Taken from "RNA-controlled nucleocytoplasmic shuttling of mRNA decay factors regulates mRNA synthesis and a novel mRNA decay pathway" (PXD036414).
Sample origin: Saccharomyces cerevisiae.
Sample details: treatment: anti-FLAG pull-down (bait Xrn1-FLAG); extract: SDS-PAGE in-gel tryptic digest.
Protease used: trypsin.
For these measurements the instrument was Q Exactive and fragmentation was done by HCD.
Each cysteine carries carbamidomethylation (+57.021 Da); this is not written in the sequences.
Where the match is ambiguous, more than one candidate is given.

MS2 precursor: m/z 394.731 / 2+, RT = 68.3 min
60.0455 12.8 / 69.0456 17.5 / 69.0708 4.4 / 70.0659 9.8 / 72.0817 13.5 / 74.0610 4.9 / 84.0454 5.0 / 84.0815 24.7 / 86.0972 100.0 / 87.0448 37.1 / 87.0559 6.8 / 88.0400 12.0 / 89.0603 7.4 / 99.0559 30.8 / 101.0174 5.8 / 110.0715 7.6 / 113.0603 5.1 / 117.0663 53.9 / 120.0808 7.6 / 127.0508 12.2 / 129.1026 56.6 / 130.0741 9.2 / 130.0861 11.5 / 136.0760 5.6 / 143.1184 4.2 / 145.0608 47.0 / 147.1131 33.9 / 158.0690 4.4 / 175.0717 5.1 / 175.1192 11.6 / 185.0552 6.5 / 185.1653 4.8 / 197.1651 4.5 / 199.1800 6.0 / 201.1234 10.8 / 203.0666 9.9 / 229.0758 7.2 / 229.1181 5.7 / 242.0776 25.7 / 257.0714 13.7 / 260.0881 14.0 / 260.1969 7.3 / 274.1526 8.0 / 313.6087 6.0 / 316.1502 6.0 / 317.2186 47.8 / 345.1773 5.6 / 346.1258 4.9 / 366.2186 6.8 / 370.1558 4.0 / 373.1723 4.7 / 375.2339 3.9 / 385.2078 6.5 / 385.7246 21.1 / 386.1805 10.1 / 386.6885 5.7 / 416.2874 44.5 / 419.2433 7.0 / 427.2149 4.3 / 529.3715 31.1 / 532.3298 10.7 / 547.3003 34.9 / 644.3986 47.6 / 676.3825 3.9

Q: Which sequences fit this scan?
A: GSDLVGLK, firm, 99%

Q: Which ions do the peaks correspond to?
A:
60.0455  S immonium
72.0817  V immonium
84.0815  K-NH3 immonium
86.0972  L/I immonium
88.0400  D immonium
117.0663  a2
127.0508  b2-H2O
129.1026  y1-H2O
130.0861  y1-NH3
145.0608  b2
147.1131  y1
175.0717  internal-SD-CO
185.0552  internal-SD-H2O
201.1234  internal-DL-CO
203.0666  internal-SD
229.1181  internal-DL
242.0776  b3-H2O
260.0881  b3
260.1969  y2
316.1502  internal-SDL
317.2186  y3
345.1773  a4
366.2186  y7²⁺
373.1723  b4
385.2078  internal-DLVG
385.7246  prec-H2O²⁺
416.2874  y4
529.3715  y5
644.3986  y6

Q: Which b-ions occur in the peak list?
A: b2, b3 and b4.